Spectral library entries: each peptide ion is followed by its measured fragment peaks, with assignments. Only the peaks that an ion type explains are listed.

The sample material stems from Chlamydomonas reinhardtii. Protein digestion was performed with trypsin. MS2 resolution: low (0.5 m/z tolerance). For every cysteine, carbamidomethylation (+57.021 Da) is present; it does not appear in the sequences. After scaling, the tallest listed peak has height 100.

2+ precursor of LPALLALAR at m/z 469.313
1. m/z = 183.15; ab = 4; assignment = a2
2. m/z = 211.07; ab = 8; assignment = b2
3. m/z = 246.08; ab = 4; assignment = y2
4. m/z = 282.12; ab = 12; assignment = b3
5. m/z = 359.16; ab = 8; assignment = y3
6. m/z = 395.19; ab = 13; assignment = b4
7. m/z = 396.15; ab = 3; assignment = b4+i
8. m/z = 412.90; ab = 100; assignment = y8^2
9. m/z = 430.23; ab = 27; assignment = y4
10. m/z = 431.18; ab = 6; assignment = y4+i
11. m/z = 480.27; ab = 3; assignment = a5
12. m/z = 508.31; ab = 10; assignment = b5
13. m/z = 509.34; ab = 3; assignment = b5+i
14. m/z = 543.38; ab = 27; assignment = y5
15. m/z = 544.38; ab = 8; assignment = y5+i
16. m/z = 579.28; ab = 6; assignment = b6
17. m/z = 656.46; ab = 11; assignment = y6
18. m/z = 657.37; ab = 6; assignment = y6+i
19. m/z = 727.50; ab = 25; assignment = y7
20. m/z = 728.42; ab = 13; assignment = y7+i
21. m/z = 824.54; ab = 7; assignment = y8
22. m/z = 825.55; ab = 4; assignment = y8+i
P(correct): 0.99